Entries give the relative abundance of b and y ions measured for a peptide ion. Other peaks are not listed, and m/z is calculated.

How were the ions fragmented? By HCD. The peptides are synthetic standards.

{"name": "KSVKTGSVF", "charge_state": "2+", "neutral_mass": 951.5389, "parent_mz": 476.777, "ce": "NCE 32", "mz": [166.086,216.134,265.155,315.203,344.703,394.237,443.298,510.256,544.345,601.367,638.351,688.399,737.419,787.467,824.451], "intensity": [100,6,13,14,3,10,14,7,9,6,25,27,22,38,56], "ann": ["y1","b2","y2","b3","b7^2+","b8^2+","b4","y5","b5","b6","y6","b7","y7","b8","y8"]}

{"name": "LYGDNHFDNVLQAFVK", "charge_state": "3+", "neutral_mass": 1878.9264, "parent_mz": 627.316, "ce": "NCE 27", "mz": [147.113,246.181,277.155,353.218,393.250,464.287,538.725,588.259,592.345,659.351,705.429,716.373,773.886,802.397,804.498,883.928,918.541,1033.568,1076.443,1175.512,1180.636], "intensity": [4,4,13,2,4,6,3,2,9,4,16,8,3,100,2,44,2,4,4,3,4], "ann": ["y1","y2","b2","y6^2+","y3","y4","b9^2+","b10^2+","y5","y11^2+","y6","y12^2+","y13^2+","y14^2+","y7","y15^2+","y8","y9","b9","b10","y10"]}

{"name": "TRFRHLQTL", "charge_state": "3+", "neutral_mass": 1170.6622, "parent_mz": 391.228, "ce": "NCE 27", "mz": [132.102,233.150,281.166,349.696,406.238,470.267,520.791,561.326], "intensity": [29,20,4,36,44,100,33,6], "ann": ["y1","y2","b4^2+","b5^2+","b6^2+","b7^2+","b8^2+","b4"]}

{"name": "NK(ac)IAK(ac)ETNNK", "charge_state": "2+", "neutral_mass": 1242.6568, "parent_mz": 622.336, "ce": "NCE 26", "mz": [147.113,285.156,398.240,469.277,565.314,775.394,846.432,959.516], "intensity": [1,100,31,10,8,13,58,81], "ann": ["y1","b2","b3","b4","y9^2+","y6","y7","y8"]}

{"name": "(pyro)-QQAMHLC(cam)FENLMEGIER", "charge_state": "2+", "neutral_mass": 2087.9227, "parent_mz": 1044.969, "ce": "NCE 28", "mz": [175.119,240.098,304.162,311.135,417.246,442.175,474.267,579.234,603.310,678.297,692.318,734.350,824.385,847.434,852.349,889.905,925.423,961.477,999.418,1090.520,1128.460,1237.588,1242.503,1355.587,1397.619,1486.628,1510.703,1615.670,1647.762,1672.692,1785.776,1914.818], "intensity": [19,4,9,22,2,2,35,100,16,4,65,23,85,11,32,19,16,27,17,25,14,35,9,12,83,7,51,10,10,2,2,4], "ann": ["y1","b2","y2","b3","y3","b4","y4","b5","y5","b11^2+","b6","y6","y13^2+","y7","b7","y14^2+","y15^2+","y8","b8","y9","b9","y10","b10","b11","y11","b12","y12","b13","y13","b14","b15","b16"]}

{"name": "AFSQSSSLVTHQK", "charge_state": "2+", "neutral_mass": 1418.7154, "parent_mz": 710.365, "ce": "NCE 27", "mz": [147.113,219.113,275.171,306.145,412.230,434.203,493.767,513.278,521.235,557.796,601.312,608.267,612.346,674.846,695.299,725.430,808.384,812.462,899.495,907.452,986.527,1008.500,1114.585,1145.559,1201.617,1273.617], "intensity": [5,36,12,12,16,5,4,37,8,13,100,2,21,17,1,12,3,22,37,3,62,2,11,5,30,4], "ann": ["y1","b2","y2","b3","y3","b4","y9^2+","y4","b5","y10^2+","y11^2+","b6","y5","y12^2+","b7","y6","b8","y7","y8","b9","y9","b10","y10","b11","y11","b12"]}

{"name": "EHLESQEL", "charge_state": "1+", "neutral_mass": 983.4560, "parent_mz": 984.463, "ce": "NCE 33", "mz": [267.109,380.193,509.235,596.267,724.326,853.369], "intensity": [94,100,40,13,25,28], "ann": ["b2","b3","b4","b5","b6","b7"]}

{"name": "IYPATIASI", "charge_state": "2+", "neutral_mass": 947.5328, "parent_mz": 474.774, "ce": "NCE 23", "mz": [132.102,219.134,277.155,290.171,659.376,672.393,730.413], "intensity": [65,100,45,18,18,56,20], "ann": ["y1","y2","b2","y3","b6","y7","b7"]}